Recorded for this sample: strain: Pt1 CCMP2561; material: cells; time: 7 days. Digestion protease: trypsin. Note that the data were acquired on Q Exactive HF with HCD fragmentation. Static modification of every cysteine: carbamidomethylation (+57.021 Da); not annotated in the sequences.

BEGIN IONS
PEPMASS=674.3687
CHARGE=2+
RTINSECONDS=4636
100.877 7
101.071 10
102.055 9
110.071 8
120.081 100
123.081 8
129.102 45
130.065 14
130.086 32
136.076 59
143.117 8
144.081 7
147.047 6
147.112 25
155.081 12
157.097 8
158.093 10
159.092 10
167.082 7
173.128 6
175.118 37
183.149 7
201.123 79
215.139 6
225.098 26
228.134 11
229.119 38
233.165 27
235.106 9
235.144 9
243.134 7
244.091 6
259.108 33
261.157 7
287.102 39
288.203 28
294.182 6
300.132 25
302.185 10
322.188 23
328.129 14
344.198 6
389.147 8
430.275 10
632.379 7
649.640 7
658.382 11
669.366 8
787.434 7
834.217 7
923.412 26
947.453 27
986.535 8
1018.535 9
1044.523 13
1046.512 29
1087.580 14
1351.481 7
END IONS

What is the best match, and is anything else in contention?
LFTAQEIDALAR
Estimated probability: 98%

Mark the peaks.
y1 175.118, y4 430.275, y6 658.382, y7 787.434, y9 986.535, y10 1087.580, b2 261.157, y1-NH3 158.093, b3-H2O 344.198, a2 233.165, imm Q 101.071, imm E 102.055, imm F 120.081